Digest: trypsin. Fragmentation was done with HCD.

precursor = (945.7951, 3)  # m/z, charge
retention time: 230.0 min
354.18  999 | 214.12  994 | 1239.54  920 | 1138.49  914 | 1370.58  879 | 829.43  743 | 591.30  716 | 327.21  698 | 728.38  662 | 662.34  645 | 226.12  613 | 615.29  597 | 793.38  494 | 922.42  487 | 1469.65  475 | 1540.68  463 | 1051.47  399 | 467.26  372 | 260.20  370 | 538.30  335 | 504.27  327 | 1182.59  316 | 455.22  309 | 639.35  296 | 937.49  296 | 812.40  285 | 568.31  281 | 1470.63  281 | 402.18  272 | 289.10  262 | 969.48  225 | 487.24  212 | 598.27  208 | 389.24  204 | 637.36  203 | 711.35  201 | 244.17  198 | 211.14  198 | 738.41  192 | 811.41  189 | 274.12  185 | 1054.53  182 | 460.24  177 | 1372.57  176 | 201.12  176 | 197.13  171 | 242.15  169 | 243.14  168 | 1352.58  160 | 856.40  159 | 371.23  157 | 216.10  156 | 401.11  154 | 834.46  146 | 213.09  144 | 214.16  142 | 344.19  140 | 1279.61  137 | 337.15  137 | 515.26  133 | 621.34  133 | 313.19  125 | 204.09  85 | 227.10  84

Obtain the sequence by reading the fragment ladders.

Precursor: m/z 945.7951; charge: 3+; neutral mass: 2834.363 Da.

y ladder from the C-terminus, baseline water + proton = 19.018:
y2 260.20: +241.18 = perhaps K + L/I (order unknown)
y3 389.24: +129.04 = E
y4 504.27: +115.03 = D
y5 591.30: +87.03 = S
y6 662.34: +71.04 = A
y7 793.38: +131.04 = M
y8 922.42: +129.04 = E
y9 1051.47: +129.05 = E
y10 1138.49: +87.02 = S
y11 1239.54: +101.05 = T
y12 1370.58: +131.04 = M
y13 1469.65: +99.07 = V
y14 1540.68: +71.03 = A
MH+ - last y ion: 1294.69 = a stretch of undetermined residues

b series, read from the N-terminus, beginning at a proton (1.007):
b2 214.12: +213.11 = perhaps G + R, or N + V (order unknown)
b3 327.21: +113.09 = L/I
b4 487.24: +160.03 = C(+57.02)
b? 615.29: +128.05 = perhaps Q, or A + G (order unknown)
b? 728.38: +113.09 = L/I
b? 829.43: +101.05 = T
b? 1054.53: +225.10 = perhaps P + Q (order unknown)
b? 1182.59: +128.06 = Q

From b 1182.59, y 1540.68 and the neutral mass: 113.11 = L/I

So far the sequence reads [213.11]LC(cam)[128.05]LT[225.10]QLAVMTSEEMASDE[241.18], with masses in place of the unread parts. Leu and Ile weigh the same, so both are written L.

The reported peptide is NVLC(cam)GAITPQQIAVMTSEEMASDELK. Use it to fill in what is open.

The gap of 213.11 is NV, calculated 213.111.
The gap of 128.05 is GA, calculated 128.059.
The gap of 225.10 is PQ, calculated 225.111.
The gap of 241.18 is LK, calculated 241.179.
Whole peptide: calculated 2834.350 Da, measured 2834.363.

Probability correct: 99%
Fragment annotation:
354.18 → int(PQQ)
214.12 → b2
1239.54 → y11
1138.49 → y10
1370.58 → y12
829.43 → b8
591.30 → y5
327.21 → b3
728.38 → b7
662.34 → y6
226.12 → int(PQ)
615.29 → b6
793.38 → y7
922.42 → y8
1469.65 → y13
1540.68 → y14
1051.47 → y9
467.26 → int(PQQI)
260.20 → y2
538.30 → int(PQQIA)
504.27 → y4
1182.59 → b11
812.40 → b8-17
402.18 → int(LC(cam)GA)
289.10 → int(C(cam)GA)
487.24 → b4
598.27 → b6-17
389.24 → y3
637.36 → int(PQQIAV)
711.35 → b7-17
811.41 → b8-18
274.12 → int(LC(cam))
1054.53 → b10
242.15 → int(QI)
1352.58 → y12-18
371.23 → y3-18
214.16 → int(QI-28)
313.19 → int(QIA)